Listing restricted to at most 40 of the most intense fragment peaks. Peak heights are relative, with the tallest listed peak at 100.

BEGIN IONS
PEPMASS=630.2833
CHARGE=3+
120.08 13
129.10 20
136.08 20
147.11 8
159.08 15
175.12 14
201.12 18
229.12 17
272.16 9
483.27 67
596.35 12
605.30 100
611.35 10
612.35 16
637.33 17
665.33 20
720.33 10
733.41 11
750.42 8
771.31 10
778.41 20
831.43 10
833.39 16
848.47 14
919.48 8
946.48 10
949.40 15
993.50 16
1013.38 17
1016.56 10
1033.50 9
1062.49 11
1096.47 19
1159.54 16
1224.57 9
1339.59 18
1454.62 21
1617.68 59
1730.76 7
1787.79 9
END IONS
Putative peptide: TGIYDDKFNDDPGFER
Est. probability: 0.99
Close rivals: n/a
Modifications: none; Elemental formula: C83H117N21O30; Error: +0.3 ppm; Intensity explained: 46%; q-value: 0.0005; Neutral mass: 1887.828 Da; Order not shown by the fragments: N9-D10, P12-E15
Labelled peaks: y1 = 175.12, y5 = 605.30, y6 = 720.33, y8 = 949.40, y9 = 1096.47, y10 = 1224.57, y11 = 1339.59, y12 = 1454.62, y13 = 1617.68, y14 = 1730.76, y15 = 1787.79, b2 = 159.08, b3 = 272.16, Imm-F = 120.08, Imm-Y = 136.08

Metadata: The sample originates from Nicotiana benthamiana. The protease used was trypsin. Processing: isotope clusters collapsed and converted to charge 1; other peaks left as measured.